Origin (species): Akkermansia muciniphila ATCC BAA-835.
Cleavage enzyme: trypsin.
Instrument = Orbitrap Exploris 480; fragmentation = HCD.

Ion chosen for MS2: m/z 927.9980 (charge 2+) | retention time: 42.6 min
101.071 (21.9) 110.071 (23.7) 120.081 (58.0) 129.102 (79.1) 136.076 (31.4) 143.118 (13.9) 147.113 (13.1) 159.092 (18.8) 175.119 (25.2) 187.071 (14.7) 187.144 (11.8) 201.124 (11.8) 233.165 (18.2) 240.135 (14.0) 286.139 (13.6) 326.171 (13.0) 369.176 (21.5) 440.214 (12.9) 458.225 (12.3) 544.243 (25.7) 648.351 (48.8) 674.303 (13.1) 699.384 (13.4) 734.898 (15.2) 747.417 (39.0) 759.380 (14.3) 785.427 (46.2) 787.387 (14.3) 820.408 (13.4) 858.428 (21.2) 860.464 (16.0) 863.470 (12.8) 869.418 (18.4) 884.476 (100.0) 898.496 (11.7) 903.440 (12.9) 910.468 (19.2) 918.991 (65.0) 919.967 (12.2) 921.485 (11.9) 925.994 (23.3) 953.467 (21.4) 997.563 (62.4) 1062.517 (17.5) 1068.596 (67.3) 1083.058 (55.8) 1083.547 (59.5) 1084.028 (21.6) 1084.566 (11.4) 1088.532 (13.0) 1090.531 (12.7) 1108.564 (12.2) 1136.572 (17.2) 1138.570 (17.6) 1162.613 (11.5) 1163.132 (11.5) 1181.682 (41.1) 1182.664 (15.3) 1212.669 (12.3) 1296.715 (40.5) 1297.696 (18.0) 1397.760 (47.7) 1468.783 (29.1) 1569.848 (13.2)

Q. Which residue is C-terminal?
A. Arginine, i.e. R.

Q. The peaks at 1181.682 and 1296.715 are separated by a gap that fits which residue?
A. The gap amounts to 115.033; the matching residue is aspartate (D) at residue mass 115.027.

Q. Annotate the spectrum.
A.
  175.119 y1
  648.351 y5
  747.417 y6
  884.476 y7
  997.563 y8
  1068.596 y9
  1181.682 y10
  1296.715 y11
  1397.760 y12
  699.384 y12(2+)
  1468.783 y13
  734.898 y13(2+)
  1569.848 y14
  785.427 y14(2+)
  863.470 y16(2+)
  187.071 b2
  286.139 b3
  458.225 b5
  674.303 b7
  787.387 b8
  858.428 b9
  1108.564 b11
  369.176 b4-H2O
  440.214 b5-H2O
  918.991 p-H2O(2+)
  201.124 int VT
  101.071 Q immonium
  110.071 H immonium

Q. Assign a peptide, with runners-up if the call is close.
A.
1. EGVTATDLALHVTQMLR (prob. 90%)